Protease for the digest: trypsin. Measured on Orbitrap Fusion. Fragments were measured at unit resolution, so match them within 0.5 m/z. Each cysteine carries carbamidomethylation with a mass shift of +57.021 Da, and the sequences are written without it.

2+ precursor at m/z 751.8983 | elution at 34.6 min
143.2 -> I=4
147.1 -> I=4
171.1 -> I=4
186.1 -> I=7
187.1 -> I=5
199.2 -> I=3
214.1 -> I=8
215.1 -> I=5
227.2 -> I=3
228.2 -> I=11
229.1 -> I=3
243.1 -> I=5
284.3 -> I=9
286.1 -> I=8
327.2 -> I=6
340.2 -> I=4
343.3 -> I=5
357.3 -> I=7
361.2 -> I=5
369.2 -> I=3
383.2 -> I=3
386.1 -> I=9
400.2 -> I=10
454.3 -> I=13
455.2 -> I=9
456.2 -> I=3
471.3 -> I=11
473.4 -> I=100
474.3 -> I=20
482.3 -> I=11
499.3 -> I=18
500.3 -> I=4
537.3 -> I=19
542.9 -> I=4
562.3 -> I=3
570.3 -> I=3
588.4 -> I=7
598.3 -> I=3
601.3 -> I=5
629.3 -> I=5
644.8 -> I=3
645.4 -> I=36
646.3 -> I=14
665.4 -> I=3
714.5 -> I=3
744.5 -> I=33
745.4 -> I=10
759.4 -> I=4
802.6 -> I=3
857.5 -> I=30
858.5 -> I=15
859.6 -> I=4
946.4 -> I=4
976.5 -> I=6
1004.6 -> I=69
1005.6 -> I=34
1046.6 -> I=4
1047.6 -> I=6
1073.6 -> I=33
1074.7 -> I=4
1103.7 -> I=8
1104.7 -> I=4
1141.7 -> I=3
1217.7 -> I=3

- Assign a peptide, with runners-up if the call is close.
  GDINVFLVGDPGTAK
Match probability: 0.99
Other possibilities: nothing close

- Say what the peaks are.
  y1 = 147.1, b3 = 286.1, b4-NH3 = 383.2, b4 = 400.2, a5 = 471.3, y5 = 473.4, y5+i = 474.3, b5-NH3 = 482.3, b5 = 499.3, b5+i = 500.3, y6-H2O = 570.3, y6 = 588.4, b6-NH3 = 629.3, y7 = 645.4, b6 = 646.3, y8 = 744.5, y8+i = 745.4, b7 = 759.4, y9 = 857.5, y10 = 1004.6, y10+i = 1005.6, y11 = 1103.7, y11+i = 1104.7, y12 = 1217.7

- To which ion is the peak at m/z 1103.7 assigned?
  The signal at m/z 1103.7 corresponds to y11, namely the last 11 residues (VFLVGDPGTAK), charge 1+.

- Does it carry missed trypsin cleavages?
  The peptide contains none.